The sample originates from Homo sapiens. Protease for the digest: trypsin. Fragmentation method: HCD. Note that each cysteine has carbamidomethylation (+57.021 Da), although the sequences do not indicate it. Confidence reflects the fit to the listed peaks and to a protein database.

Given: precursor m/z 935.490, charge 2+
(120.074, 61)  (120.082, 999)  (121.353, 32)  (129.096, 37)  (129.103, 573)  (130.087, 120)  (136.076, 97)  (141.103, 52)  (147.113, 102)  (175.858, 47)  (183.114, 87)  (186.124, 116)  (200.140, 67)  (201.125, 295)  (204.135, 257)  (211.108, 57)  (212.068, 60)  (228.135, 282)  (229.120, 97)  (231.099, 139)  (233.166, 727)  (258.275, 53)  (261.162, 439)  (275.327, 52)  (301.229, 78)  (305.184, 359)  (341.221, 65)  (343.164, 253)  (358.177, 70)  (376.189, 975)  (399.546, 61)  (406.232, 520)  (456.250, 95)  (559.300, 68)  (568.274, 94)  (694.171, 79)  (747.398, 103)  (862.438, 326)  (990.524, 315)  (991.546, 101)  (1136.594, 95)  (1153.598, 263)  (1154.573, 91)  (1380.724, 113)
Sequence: FLDIN(deam)LYKDNNITTGK, weak or FLDINLYKDNNITTGK via the M+1 peak, weak
Matched peaks, assuming the first: 120.082 -> F immonium, 129.103 -> y1-H2O, 130.087 -> y1-NH3, 136.076 -> Y immonium, 147.113 -> y1, 186.124 -> y2-H2O, 200.140 -> internal NI-CO, 201.125 -> internal LD-CO, 204.135 -> y2, 228.135 -> internal NI, 229.120 -> internal LD, 233.166 -> a2, 261.162 -> b2, 305.184 -> y3, 358.177 -> b3-H2O, 376.189 -> b3, 406.232 -> y4, 747.398 -> y7, 862.438 -> y8, 990.524 -> y9, 1153.598 -> y10